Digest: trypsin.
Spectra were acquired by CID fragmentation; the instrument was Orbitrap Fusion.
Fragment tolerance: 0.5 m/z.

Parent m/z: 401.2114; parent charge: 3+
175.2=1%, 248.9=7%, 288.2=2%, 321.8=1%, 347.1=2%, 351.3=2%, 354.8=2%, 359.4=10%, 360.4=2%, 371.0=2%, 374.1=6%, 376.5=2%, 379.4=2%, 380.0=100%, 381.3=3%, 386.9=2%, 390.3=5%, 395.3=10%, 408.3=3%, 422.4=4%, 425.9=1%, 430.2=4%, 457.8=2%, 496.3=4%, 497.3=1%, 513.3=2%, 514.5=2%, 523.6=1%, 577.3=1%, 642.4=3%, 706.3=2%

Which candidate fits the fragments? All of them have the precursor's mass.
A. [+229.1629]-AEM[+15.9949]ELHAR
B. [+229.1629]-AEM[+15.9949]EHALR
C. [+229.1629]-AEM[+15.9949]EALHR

Option B.

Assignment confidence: 99%
Peak annotations:
ion	m/z
y4++	248.9
y2+	288.2
y3+	359.4
y3+ isotope	360.4
y6++	386.9
precursor-H2O+++	395.3
b5++	422.4
b2+	430.2
y4+	496.3
y4+ isotope	497.3